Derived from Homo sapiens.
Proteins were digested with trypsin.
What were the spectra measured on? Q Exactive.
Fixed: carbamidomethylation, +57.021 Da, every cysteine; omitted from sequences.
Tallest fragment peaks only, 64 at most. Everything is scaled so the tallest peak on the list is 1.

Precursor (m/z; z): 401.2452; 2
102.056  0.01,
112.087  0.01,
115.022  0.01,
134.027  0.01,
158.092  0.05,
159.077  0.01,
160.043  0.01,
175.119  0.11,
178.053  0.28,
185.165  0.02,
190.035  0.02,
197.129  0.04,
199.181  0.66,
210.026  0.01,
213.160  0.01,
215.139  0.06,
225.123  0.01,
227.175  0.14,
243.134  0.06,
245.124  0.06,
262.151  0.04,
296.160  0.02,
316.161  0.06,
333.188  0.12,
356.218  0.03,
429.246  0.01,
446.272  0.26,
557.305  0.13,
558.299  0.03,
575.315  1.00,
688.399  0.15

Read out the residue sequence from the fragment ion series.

Given a precursor m/z of 401.2452 and a charge of 2+, the neutral mass equals 800.476 Da.

The y series goes from the C-terminus, and its starting value is water plus a proton (19.018):
y1 175.119: +156.101 = R
y2 262.151: +87.032 = S
y3 333.188: +71.037 = A
y4 446.272: +113.084 = L/I
y5 575.315: +129.043 = E
y6 688.399: +113.084 = L/I
From: last y ion; to: whole peptide (MH+); difference: 113.08 = L/I

b series from the N-terminal end, starting value H+ (1.007):
b2 227.175: +226.168 = a gap consistent with L/I + L/I
b3 356.218: +129.043 = E

The assignment is LIEIASR, and calculation gives its mass as 800.476 Da. Note that the steps do not separate L from I.

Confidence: 99%
Annotated peaks: immonium E at 102.056, immonium R-NH3 at 112.087, y1-NH3 at 158.092, int. AS at 159.077, y1 at 175.119, a2 at 199.181, int. IE-CO at 215.139, int. IE-H2O at 225.123, b2 at 227.175, int. IE at 243.134, y2-NH3 at 245.124, y2 at 262.151, y3-NH3 at 316.161, y3 at 333.188, b3 at 356.218, y4-NH3 at 429.246, y4 at 446.272, y5-H2O at 557.305, y5 at 575.315, y6 at 688.399